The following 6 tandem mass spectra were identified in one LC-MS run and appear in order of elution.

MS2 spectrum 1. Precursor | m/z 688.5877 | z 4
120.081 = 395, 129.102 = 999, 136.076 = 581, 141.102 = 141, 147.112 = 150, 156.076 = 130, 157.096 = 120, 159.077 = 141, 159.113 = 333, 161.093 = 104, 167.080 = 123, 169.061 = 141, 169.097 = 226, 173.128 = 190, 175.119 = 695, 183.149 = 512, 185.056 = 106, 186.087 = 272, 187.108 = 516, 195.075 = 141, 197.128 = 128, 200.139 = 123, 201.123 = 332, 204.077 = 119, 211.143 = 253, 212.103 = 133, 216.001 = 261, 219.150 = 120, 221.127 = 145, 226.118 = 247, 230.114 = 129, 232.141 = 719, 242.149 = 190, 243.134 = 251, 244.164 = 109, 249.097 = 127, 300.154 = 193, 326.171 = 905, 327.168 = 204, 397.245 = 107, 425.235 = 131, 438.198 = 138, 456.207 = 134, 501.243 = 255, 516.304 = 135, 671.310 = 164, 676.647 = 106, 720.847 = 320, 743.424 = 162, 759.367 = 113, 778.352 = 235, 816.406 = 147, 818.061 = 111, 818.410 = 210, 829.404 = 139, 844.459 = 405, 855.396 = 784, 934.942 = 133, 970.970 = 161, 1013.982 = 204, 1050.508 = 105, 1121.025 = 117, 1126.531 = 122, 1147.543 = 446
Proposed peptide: VSNPLDVSAANKDVSGARDPQEGGPDR, very likely, 90%
Molecular formula: C112H183N37O44
Interpreted peaks:
120.081 = 395 [n/a], 129.102 = 999 [n/a], 136.076 = 581 [n/a], 141.102 = 141 [n/a], 147.112 = 150 [n/a], 156.076 = 130 [n/a], 157.096 = 120 [n/a], 159.077 = 141 [n/a], 159.113 = 333 [a(2)], 161.093 = 104 [n/a], 167.080 = 123 [n/a], 169.061 = 141 [n/a], 169.097 = 226 [b(2)-H2O], 173.128 = 190 [n/a], 175.119 = 695 [y(1)], 183.149 = 512 [n/a], 185.056 = 106 [n/a], 186.087 = 272 [n/a], 187.108 = 516 [b(2)], 195.075 = 141 [n/a], 197.128 = 128 [n/a], 200.139 = 123 [n/a], 201.123 = 332 [n/a], 204.077 = 119 [n/a], 211.143 = 253 [n/a], 212.103 = 133 [int. GGP], 216.001 = 261 [n/a], 219.150 = 120 [n/a], 221.127 = 145 [n/a], 226.118 = 247 [n/a], 230.114 = 129 [int. SAA], 232.141 = 719 [n/a], 242.149 = 190 [n/a], 243.134 = 251 [n/a], 244.164 = 109 [n/a], 249.097 = 127 [n/a], 300.154 = 193 [n/a], 326.171 = 905 [int. PLD], 327.168 = 204 [n/a], 397.245 = 107 [n/a], 425.235 = 131 [n/a], 438.198 = 138 [n/a], 456.207 = 134 [n/a], 501.243 = 255 [y(5)], 516.304 = 135 [n/a], 671.310 = 164 [y(13)^2], 676.647 = 106 [n/a], 720.847 = 320 [y(14)^2], 743.424 = 162 [n/a], 759.367 = 113 [n/a], 778.352 = 235 [y(15)^2], 816.406 = 147 [n/a], 818.061 = 111 [n/a], 818.410 = 210 [n/a], 829.404 = 139 [n/a], 844.459 = 405 [n/a], 855.396 = 784 [y(8)], 934.942 = 133 [y(18)^2], 970.970 = 161 [n/a], 1013.982 = 204 [y(20)^2], 1050.508 = 105 [b(11)-H2O], 1121.025 = 117 [y(22)^2], 1126.531 = 122 [y(10)], 1147.543 = 446 [n/a]

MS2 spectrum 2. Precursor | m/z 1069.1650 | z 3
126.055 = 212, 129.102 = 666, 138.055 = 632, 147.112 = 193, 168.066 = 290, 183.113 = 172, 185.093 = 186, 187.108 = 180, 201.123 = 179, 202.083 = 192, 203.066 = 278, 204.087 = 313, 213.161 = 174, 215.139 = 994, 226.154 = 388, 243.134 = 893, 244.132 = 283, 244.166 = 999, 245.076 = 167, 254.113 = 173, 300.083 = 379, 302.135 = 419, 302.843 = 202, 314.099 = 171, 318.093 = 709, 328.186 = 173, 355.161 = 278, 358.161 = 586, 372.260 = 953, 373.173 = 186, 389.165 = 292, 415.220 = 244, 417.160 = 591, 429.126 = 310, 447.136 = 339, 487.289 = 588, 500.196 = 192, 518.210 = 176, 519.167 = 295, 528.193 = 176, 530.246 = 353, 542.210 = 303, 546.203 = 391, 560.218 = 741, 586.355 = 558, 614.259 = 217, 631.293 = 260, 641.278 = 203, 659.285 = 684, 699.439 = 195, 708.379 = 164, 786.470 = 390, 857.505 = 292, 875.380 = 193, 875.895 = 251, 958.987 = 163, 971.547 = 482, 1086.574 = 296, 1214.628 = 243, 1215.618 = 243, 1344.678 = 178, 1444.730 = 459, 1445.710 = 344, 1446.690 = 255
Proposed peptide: LEDSDVIDDSNSPSSTVTEENNASIVDKPK, near certain, 99%
Molecular formula: C131H213N35O58
Interpreted peaks:
126.055 = 212 [n/a], 129.102 = 666 [y(1)-H2O], 138.055 = 632 [n/a], 147.112 = 193 [y(1)], 168.066 = 290 [n/a], 183.113 = 172 [int. TV-H2O], 185.093 = 186 [int. SP], 187.108 = 180 [n/a], 201.123 = 179 [int. TV], 202.083 = 192 [int. SN], 203.066 = 278 [int. DS], 204.087 = 313 [n/a], 213.161 = 174 [int. VI], 215.139 = 994 [a(2)], 226.154 = 388 [y(2)-H2O], 243.134 = 893 [b(2)], 244.132 = 283 [n/a], 244.166 = 999 [y(2)], 245.076 = 167 [int. ED], 254.113 = 173 [n/a], 300.083 = 379 [int. DSD-H2O], 302.135 = 419 [int. SDV], 302.843 = 202 [n/a], 314.099 = 171 [n/a], 318.093 = 709 [int. DSD], 328.186 = 173 [int. DVI], 355.161 = 278 [n/a], 358.161 = 586 [b(3)], 372.260 = 953 [y(3)], 373.173 = 186 [int. PSST], 389.165 = 292 [n/a], 415.220 = 244 [int. SDVI], 417.160 = 591 [int. DSDV], 429.126 = 310 [n/a], 447.136 = 339 [int. EDSD], 487.289 = 588 [y(4)], 500.196 = 192 [n/a], 518.210 = 176 [n/a], 519.167 = 295 [n/a], 528.193 = 176 [n/a], 530.246 = 353 [n/a], 542.210 = 303 [b(5)-H2O], 546.203 = 391 [n/a], 560.218 = 741 [b(5)], 586.355 = 558 [y(5)], 614.259 = 217 [n/a], 631.293 = 260 [a(6)], 641.278 = 203 [b(6)-H2O], 659.285 = 684 [b(6)], 699.439 = 195 [y(6)], 708.379 = 164 [n/a], 786.470 = 390 [y(7)], 857.505 = 292 [y(8)], 875.380 = 193 [n/a], 875.895 = 251 [n/a], 958.987 = 163 [n/a], 971.547 = 482 [y(9)], 1086.574 = 296 [n/a], 1214.628 = 243 [y(11)], 1215.618 = 243 [n/a], 1344.678 = 178 [n/a], 1444.730 = 459 [y(13)], 1445.710 = 344 [n/a], 1446.690 = 255 [n/a]

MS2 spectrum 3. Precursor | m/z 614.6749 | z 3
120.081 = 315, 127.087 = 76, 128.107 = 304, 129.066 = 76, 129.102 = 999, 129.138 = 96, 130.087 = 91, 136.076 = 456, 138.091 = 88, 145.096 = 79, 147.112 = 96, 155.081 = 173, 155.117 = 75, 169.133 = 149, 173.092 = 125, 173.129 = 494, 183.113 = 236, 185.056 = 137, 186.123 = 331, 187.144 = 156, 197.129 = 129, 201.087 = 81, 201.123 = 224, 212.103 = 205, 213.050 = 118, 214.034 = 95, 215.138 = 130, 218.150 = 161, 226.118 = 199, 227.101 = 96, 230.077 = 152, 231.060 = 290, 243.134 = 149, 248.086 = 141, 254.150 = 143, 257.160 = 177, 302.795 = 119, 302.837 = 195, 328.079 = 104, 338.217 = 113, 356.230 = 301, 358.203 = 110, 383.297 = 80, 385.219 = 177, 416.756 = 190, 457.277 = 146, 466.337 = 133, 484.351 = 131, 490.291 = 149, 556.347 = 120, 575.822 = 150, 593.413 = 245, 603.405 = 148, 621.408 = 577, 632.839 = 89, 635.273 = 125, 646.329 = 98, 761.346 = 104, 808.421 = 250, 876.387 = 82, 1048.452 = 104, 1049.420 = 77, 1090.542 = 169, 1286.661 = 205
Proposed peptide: VTAGKVPVGPQGAEFSVAK, very likely, 90%
Molecular formula: C83H136N22O25
Interpreted peaks:
120.081 = 315 [immonium F], 127.087 = 76 [n/a], 128.107 = 304 [n/a], 129.066 = 76 [n/a], 129.102 = 999 [y(1)-H2O], 129.138 = 96 [n/a], 130.087 = 91 [y(1)-NH3], 136.076 = 456 [n/a], 138.091 = 88 [n/a], 145.096 = 79 [n/a], 147.112 = 96 [y(1)], 155.081 = 173 [n/a], 155.117 = 75 [n/a], 169.133 = 149 [n/a], 173.092 = 125 [n/a], 173.129 = 494 [a(2)], 183.113 = 236 [b(2)-H2O], 185.056 = 137 [n/a], 186.123 = 331 [n/a], 187.144 = 156 [n/a], 197.129 = 129 [n/a], 201.087 = 81 [n/a], 201.123 = 224 [b(2)], 212.103 = 205 [n/a], 213.050 = 118 [n/a], 214.034 = 95 [n/a], 215.138 = 130 [n/a], 218.150 = 161 [y(2)], 226.118 = 199 [n/a], 227.101 = 96 [n/a], 230.077 = 152 [n/a], 231.060 = 290 [n/a], 243.134 = 149 [n/a], 248.086 = 141 [n/a], 254.150 = 143 [b(3)-H2O], 257.160 = 177 [int. AGK], 302.795 = 119 [n/a], 302.837 = 195 [n/a], 328.079 = 104 [n/a], 338.217 = 113 [n/a], 356.230 = 301 [int. AGKV], 358.203 = 110 [n/a], 383.297 = 80 [n/a], 385.219 = 177 [n/a], 416.756 = 190 [n/a], 457.277 = 146 [b(5)], 466.337 = 133 [n/a], 484.351 = 131 [n/a], 490.291 = 149 [n/a], 556.347 = 120 [b(6)], 575.822 = 150 [n/a], 593.413 = 245 [n/a], 603.405 = 148 [n/a], 621.408 = 577 [n/a], 632.839 = 89 [n/a], 635.273 = 125 [n/a], 646.329 = 98 [n/a], 761.346 = 104 [n/a], 808.421 = 250 [y(8)], 876.387 = 82 [n/a], 1048.452 = 104 [n/a], 1049.420 = 77 [n/a], 1090.542 = 169 [y(11)], 1286.661 = 205 [y(13)]

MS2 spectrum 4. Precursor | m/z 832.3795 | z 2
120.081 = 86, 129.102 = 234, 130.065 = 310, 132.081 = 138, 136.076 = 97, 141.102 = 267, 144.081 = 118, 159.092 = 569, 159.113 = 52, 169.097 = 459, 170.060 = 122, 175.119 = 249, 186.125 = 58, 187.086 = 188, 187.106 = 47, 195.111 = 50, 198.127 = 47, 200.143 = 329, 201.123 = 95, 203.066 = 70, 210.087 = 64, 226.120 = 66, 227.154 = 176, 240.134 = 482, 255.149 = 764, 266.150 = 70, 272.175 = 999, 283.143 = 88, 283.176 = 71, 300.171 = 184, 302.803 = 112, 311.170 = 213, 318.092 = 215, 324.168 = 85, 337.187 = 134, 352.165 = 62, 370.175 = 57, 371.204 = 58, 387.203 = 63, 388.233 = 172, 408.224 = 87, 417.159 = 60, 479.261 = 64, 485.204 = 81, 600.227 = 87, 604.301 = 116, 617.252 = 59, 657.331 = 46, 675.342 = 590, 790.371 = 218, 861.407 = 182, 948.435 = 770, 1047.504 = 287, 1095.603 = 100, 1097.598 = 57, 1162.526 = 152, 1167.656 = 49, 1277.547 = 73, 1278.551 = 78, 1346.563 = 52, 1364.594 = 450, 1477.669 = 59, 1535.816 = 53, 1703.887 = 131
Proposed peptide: WLSDDVSADASENVR, near certain, 99%
Molecular formula: C69H106N20O28; From protein: Triosephosphate isomerase (ALT_7154, A0AAN5YJL8); Position in protein: 192-206
Interpreted peaks:
120.081 = 86 [n/a], 129.102 = 234 [n/a], 130.065 = 310 [n/a], 132.081 = 138 [n/a], 136.076 = 97 [n/a], 141.102 = 267 [n/a], 144.081 = 118 [n/a], 159.092 = 569 [immonium W], 159.113 = 52 [int. VS-CO], 169.097 = 459 [int. VS-H2O], 170.060 = 122 [n/a], 175.119 = 249 [y(1)], 186.125 = 58 [n/a], 187.086 = 188 [n/a], 187.106 = 47 [int. VS], 195.111 = 50 [n/a], 198.127 = 47 [n/a], 200.143 = 329 [n/a], 201.123 = 95 [int. LS], 203.066 = 70 [int. SD], 210.087 = 64 [n/a], 226.120 = 66 [n/a], 227.154 = 176 [n/a], 240.134 = 482 [n/a], 255.149 = 764 [n/a], 266.150 = 70 [n/a], 272.175 = 999 [a(2)], 283.143 = 88 [n/a], 283.176 = 71 [n/a], 300.171 = 184 [b(2)], 302.803 = 112 [n/a], 311.170 = 213 [n/a], 318.092 = 215 [int. SDD], 324.168 = 85 [n/a], 337.187 = 134 [n/a], 352.165 = 62 [n/a], 370.175 = 57 [n/a], 371.204 = 58 [y(3)-NH3], 387.203 = 63 [b(3)], 388.233 = 172 [y(3)], 408.224 = 87 [n/a], 417.159 = 60 [int. SDDV], 479.261 = 64 [n/a], 485.204 = 81 [n/a], 600.227 = 87 [n/a], 604.301 = 116 [y(5)], 617.252 = 59 [b(5)], 657.331 = 46 [y(6)-H2O], 675.342 = 590 [y(6)], 790.371 = 218 [y(7)], 861.407 = 182 [y(8)], 948.435 = 770 [y(9)], 1047.504 = 287 [y(10)], 1095.603 = 100 [n/a], 1097.598 = 57 [n/a], 1162.526 = 152 [y(11)], 1167.656 = 49 [n/a], 1277.547 = 73 [y(12)], 1278.551 = 78 [y(12) isotope], 1346.563 = 52 [y(13)-H2O], 1364.594 = 450 [y(13)], 1477.669 = 59 [y(14)], 1535.816 = 53 [n/a], 1703.887 = 131 [n/a]

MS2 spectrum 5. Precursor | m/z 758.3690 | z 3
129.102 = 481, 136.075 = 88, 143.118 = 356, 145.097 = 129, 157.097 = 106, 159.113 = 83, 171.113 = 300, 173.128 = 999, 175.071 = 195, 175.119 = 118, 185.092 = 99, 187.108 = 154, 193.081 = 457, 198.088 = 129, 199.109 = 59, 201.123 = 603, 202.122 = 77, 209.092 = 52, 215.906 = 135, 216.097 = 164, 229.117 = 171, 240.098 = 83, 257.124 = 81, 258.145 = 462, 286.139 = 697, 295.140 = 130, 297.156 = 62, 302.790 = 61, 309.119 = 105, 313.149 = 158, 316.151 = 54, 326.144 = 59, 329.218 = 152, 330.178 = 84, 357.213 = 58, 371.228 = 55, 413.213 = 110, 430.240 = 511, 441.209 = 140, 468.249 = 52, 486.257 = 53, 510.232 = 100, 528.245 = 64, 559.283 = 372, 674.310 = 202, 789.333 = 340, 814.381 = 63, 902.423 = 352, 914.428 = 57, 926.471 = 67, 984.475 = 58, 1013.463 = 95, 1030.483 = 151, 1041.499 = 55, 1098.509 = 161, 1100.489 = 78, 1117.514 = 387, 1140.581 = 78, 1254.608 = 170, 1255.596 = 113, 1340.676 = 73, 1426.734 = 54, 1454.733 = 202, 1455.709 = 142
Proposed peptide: SLGVGDLVERNEANPSQQSVSS, very likely, 90%
Molecular formula: C92H153N29O38
Interpreted peaks:
129.102 = 481 [n/a], 136.075 = 88 [n/a], 143.118 = 356 [n/a], 145.097 = 129 [n/a], 157.097 = 106 [n/a], 159.113 = 83 [n/a], 171.113 = 300 [n/a], 173.128 = 999 [a(2)], 175.071 = 195 [y(2)-H2O], 175.119 = 118 [n/a], 185.092 = 99 [n/a], 187.108 = 154 [n/a], 193.081 = 457 [y(2)], 198.088 = 129 [n/a], 199.109 = 59 [n/a], 201.123 = 603 [b(2)], 202.122 = 77 [n/a], 209.092 = 52 [n/a], 215.906 = 135 [n/a], 216.097 = 164 [n/a], 229.117 = 171 [n/a], 240.098 = 83 [n/a], 257.124 = 81 [n/a], 258.145 = 462 [b(3)], 286.139 = 697 [n/a], 295.140 = 130 [int. PSQ-H2O], 297.156 = 62 [n/a], 302.790 = 61 [n/a], 309.119 = 105 [n/a], 313.149 = 158 [int. PSQ], 316.151 = 54 [n/a], 326.144 = 59 [n/a], 329.218 = 152 [a(4)], 330.178 = 84 [n/a], 357.213 = 58 [b(4)], 371.228 = 55 [n/a], 413.213 = 110 [n/a], 430.240 = 511 [n/a], 441.209 = 140 [int. PSQQ], 468.249 = 52 [n/a], 486.257 = 53 [n/a], 510.232 = 100 [n/a], 528.245 = 64 [int. PSQQS], 559.283 = 372 [n/a], 674.310 = 202 [n/a], 789.333 = 340 [n/a], 814.381 = 63 [n/a], 902.423 = 352 [n/a], 914.428 = 57 [n/a], 926.471 = 67 [n/a], 984.475 = 58 [n/a], 1013.463 = 95 [n/a], 1030.483 = 151 [n/a], 1041.499 = 55 [n/a], 1098.509 = 161 [n/a], 1100.489 = 78 [n/a], 1117.514 = 387 [n/a], 1140.581 = 78 [n/a], 1254.608 = 170 [n/a], 1255.596 = 113 [n/a], 1340.676 = 73 [b(13)], 1426.734 = 54 [a(14)], 1454.733 = 202 [b(14)], 1455.709 = 142 [n/a]
Probably co-isolated: GLDLSQLDDEPASR, 2+, precursor 758.37. Ions: b(2) 171.113, y(1) 175.119, b(3) 286.139, y(4) 430.240, b(5) 486.257, y(5) 559.283, y(6) 674.310, y(7) 789.333, y(8) 902.423, y(9) 1030.483, y(10) 1117.514

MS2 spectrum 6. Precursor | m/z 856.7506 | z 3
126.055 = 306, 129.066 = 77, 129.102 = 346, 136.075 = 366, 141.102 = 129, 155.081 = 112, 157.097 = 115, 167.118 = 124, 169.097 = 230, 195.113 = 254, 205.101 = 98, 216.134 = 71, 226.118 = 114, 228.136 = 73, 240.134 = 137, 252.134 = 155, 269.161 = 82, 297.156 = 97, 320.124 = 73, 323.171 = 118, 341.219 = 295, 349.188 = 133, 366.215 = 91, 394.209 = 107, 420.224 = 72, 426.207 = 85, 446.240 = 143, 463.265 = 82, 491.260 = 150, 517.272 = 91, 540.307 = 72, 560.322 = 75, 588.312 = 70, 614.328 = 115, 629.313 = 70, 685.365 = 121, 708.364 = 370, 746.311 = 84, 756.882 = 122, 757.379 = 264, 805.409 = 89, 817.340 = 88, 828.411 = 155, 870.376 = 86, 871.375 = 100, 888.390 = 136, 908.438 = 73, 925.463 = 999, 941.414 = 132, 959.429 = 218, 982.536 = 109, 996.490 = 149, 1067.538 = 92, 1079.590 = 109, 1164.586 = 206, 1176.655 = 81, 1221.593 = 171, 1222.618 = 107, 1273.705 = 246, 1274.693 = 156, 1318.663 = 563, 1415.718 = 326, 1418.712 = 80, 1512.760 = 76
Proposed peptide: TMGANVDGAAAPPPPGPAAPAGAWNGPR, near certain, 99%
Molecular formula: C112H170N34O34S; From protein: ATP-dependent RNA helicase DED1 (ALT_5246, A0AAN4TAY7); Position in protein: 39-66
Interpreted peaks:
126.055 = 306 [n/a], 129.066 = 77 [int. GA], 129.102 = 346 [n/a], 136.075 = 366 [n/a], 141.102 = 129 [int. AP-CO], 155.081 = 112 [int. PG], 157.097 = 115 [n/a], 167.118 = 124 [int. PP-CO], 169.097 = 230 [int. AP], 195.113 = 254 [int. PP], 205.101 = 98 [a(2)], 216.134 = 71 [n/a], 226.118 = 114 [int. GPA], 228.136 = 73 [n/a], 240.134 = 137 [int. AAP], 252.134 = 155 [int. PPG], 269.161 = 82 [n/a], 297.156 = 97 [int. GPAA], 320.124 = 73 [n/a], 323.171 = 118 [int. PGPA], 341.219 = 295 [n/a], 349.188 = 133 [int. PPPG], 366.215 = 91 [n/a], 394.209 = 107 [int. PGPAA], 420.224 = 72 [int. PPGPA], 426.207 = 85 [y(4)-NH3], 446.240 = 143 [int. PPPPG], 463.265 = 82 [n/a], 491.260 = 150 [int. PPGPAA], 517.272 = 91 [int. PPPGPA], 540.307 = 72 [n/a], 560.322 = 75 [n/a], 588.312 = 70 [n/a], 614.328 = 115 [n/a], 629.313 = 70 [y(5)], 685.365 = 121 [n/a], 708.364 = 370 [y(15)^2], 746.311 = 84 [b(8)], 756.882 = 122 [y(16)^2], 757.379 = 264 [y(7)], 805.409 = 89 [y(17)^2], 817.340 = 88 [b(9)], 828.411 = 155 [y(8)], 870.376 = 86 [b(10)-H2O], 871.375 = 100 [b(10)-NH3], 888.390 = 136 [b(10)], 908.438 = 73 [y(9)-NH3], 925.463 = 999 [y(9)], 941.414 = 132 [b(11)-H2O], 959.429 = 218 [b(11)], 982.536 = 109 [n/a], 996.490 = 149 [y(10)], 1067.538 = 92 [y(11)], 1079.590 = 109 [n/a], 1164.586 = 206 [y(12)], 1176.655 = 81 [n/a], 1221.593 = 171 [y(13)], 1222.618 = 107 [n/a], 1273.705 = 246 [n/a], 1274.693 = 156 [n/a], 1318.663 = 563 [y(14)], 1415.718 = 326 [y(15)], 1418.712 = 80 [n/a], 1512.760 = 76 [y(16)]

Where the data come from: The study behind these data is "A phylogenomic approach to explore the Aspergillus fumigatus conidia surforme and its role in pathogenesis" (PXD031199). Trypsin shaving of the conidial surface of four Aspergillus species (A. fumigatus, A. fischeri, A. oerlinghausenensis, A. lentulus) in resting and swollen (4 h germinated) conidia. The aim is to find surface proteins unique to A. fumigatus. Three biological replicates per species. Sample details: material: conidial surface peptides (trypsin shaving); medium: potato dextrose agar. Peptides were generated by digestion with trypsin. Instrument: Q Exactive HF.